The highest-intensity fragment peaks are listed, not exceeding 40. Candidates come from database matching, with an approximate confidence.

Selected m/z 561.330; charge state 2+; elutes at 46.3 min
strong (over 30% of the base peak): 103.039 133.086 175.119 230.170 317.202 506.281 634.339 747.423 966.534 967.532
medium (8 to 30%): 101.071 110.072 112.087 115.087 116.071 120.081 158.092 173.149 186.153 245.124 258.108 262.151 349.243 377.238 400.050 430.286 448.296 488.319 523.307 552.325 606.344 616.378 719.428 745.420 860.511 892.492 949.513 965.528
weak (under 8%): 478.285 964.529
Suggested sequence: [TMT6plex]-FEQLISR 99%
Calculated monoisotopic mass: 1120.6443 Da
Share of listed intensity explained: 56%
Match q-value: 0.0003
Taxon: Rattus norvegicus
Order taken from the database: none
Peak annotations:
101.071	imm. Q
112.087	imm. R-NH3
120.081	imm. F
158.092	y1-NH3
175.119	y1
230.170	cleaved tag
245.124	y2-NH3
258.108	int. EQ
262.151	y2
349.243	a1
377.238	b1
478.285	a2
488.319	y4
506.281	b2
552.325	p-H2O++
606.344	a3
616.378	y5
634.339	b3
719.428	a4
745.420	y6
747.423	b4
860.511	b5

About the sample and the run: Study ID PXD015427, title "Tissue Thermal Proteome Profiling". Organism: Rattus norvegicus. The sample was digested using trypsin. The instrument in this experiment was Q Exactive; ions were fragmented by HCD.